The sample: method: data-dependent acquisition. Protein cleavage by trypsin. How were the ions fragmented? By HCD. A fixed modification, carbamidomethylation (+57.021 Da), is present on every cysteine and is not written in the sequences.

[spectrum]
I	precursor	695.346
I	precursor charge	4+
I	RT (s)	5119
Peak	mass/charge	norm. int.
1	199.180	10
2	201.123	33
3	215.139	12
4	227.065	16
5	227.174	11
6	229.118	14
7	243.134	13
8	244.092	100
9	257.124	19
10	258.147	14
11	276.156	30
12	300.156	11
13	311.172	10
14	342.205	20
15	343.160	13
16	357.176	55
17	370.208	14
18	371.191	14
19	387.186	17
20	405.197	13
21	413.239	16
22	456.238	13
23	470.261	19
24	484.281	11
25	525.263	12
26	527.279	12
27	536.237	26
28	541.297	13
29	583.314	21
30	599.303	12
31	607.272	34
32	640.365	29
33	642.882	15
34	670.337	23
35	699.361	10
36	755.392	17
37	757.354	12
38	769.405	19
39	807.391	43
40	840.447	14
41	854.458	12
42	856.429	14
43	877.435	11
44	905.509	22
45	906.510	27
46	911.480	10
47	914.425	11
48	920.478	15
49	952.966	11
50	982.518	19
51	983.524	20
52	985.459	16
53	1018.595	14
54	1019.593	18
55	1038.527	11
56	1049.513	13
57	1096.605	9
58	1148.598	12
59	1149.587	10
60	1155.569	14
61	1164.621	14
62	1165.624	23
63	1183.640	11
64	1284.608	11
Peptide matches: unassigned